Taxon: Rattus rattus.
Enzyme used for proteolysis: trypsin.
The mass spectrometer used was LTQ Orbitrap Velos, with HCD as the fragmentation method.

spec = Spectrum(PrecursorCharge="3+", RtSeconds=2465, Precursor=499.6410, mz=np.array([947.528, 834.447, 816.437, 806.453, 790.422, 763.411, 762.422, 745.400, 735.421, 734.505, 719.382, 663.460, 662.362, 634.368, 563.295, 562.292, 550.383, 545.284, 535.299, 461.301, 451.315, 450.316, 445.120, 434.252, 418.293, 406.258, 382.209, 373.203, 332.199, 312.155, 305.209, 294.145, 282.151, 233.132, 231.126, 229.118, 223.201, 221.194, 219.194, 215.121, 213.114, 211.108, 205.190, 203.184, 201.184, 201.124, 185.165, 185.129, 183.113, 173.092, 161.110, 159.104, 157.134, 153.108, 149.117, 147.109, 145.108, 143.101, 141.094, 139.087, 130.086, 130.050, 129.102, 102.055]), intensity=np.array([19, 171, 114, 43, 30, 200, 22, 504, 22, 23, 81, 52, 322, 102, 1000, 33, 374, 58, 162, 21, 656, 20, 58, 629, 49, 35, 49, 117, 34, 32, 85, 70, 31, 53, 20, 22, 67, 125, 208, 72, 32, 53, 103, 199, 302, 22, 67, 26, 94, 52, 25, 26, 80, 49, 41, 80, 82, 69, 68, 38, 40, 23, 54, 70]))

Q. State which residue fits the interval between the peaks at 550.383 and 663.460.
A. Gap 113.077: leucine or isoleucine (L/I), residue mass 113.084.

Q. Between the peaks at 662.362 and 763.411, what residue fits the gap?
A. Measured gap 101.049 versus residue mass 101.048: a match to threonine (T).

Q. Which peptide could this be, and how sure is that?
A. [iTRAQ8plex]-EEVTAIVK[iTRAQ8plex]
ID confidence: 99%

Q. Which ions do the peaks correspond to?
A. {"451.32": "y1", "550.38": "y2", "663.46": "y3", "734.51": "y4", "434.25": "b1", "563.30": "b2", "662.36": "b3", "763.41": "b4", "834.45": "b5", "947.53": "b6", "545.28": "b2-H2O", "745.40": "b4-H2O", "816.44": "b5-H2O", "406.26": "a1", "535.30": "a2", "634.37": "a3", "735.42": "a4", "806.45": "a5", "157.13": "internal AI-CO", "173.09": "internal TA", "183.11": "internal VT-H2O", "185.13": "internal AI", "201.12": "internal VT", "211.11": "internal EV-H2O", "229.12": "internal EV", "102.06": "imm(E)", "305.21": "intact tag"}

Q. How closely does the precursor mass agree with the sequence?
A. m/z calculated: 499.6430. Resulting error: -4.0 ppm.

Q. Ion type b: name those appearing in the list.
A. b1, b2, b3, b4, b5 and b6.

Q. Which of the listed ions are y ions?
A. y1, y2, y3 and y4.